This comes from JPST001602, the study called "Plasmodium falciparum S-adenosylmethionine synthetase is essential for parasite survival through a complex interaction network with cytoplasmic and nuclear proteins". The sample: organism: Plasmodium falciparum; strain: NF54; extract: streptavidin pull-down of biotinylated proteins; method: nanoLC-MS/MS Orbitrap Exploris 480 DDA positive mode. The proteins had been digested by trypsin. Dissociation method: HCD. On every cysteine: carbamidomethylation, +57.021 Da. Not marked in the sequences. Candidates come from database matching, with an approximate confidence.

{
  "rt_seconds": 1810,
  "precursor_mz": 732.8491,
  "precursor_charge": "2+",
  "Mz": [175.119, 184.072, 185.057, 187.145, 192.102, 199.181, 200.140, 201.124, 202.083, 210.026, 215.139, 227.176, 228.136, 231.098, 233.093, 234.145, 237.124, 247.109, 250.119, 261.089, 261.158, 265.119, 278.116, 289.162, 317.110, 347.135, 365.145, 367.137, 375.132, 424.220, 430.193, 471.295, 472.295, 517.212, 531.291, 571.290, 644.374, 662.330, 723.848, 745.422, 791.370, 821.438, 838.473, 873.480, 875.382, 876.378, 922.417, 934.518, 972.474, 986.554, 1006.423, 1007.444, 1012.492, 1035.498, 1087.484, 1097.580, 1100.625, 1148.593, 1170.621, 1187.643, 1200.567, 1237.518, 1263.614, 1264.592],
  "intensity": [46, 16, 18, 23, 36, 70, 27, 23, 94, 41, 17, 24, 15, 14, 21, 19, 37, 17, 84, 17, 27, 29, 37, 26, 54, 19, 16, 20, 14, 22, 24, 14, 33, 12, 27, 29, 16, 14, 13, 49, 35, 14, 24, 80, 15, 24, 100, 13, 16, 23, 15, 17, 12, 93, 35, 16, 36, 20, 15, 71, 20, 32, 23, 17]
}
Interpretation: NSDIIMENEMLR - 99%
PTMs: none
Formula: C59H101N17O22S2
Theoretical neutral mass: 1463.6748 Da
Mass error: +6.0 ppm
Explained intensity: 29%
Order taken from the database: N1-S2, N8-L11
Fragment assignments: 175.119 = y1, 184.072 = b2-H2O, 185.057 = b2-NH3, 202.083 = b2, 317.110 = b3, 375.132 = int MEN, 430.193 = b4, 662.330 = y5, 723.848 = precursor-H2O++, 791.370 = y6, 922.417 = y7, 1035.498 = y8, 1148.593 = y9, 1263.614 = y10